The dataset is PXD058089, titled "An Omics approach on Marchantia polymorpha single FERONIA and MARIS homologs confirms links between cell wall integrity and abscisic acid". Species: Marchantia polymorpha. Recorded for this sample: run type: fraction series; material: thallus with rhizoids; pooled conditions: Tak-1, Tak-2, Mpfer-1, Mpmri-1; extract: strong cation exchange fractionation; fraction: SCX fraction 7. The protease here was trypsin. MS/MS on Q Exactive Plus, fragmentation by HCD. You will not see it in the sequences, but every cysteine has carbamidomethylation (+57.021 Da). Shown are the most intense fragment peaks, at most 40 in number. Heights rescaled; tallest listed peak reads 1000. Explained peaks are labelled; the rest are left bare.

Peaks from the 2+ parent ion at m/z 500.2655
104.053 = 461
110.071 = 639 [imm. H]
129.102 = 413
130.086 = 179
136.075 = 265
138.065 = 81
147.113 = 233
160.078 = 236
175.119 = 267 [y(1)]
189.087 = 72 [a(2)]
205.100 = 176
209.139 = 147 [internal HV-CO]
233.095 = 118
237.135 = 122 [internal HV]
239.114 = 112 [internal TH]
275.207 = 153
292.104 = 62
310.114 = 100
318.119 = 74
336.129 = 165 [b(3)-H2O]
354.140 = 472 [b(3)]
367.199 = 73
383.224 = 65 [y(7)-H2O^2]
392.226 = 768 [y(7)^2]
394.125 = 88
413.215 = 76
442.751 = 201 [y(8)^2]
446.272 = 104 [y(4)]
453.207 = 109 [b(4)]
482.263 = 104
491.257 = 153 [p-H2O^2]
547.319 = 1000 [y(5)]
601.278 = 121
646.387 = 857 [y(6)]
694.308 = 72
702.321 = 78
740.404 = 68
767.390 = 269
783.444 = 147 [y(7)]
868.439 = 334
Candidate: DTHVTTAVR
Posterior probability: 0.99
Close rivals: n/a
Modified residues: none | Chemical formula: C41H70N14O15 | Intensity explained: 58% | Bond coverage: 6 of 8 | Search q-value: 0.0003 | Order not fixed by the main ion series: T6-V8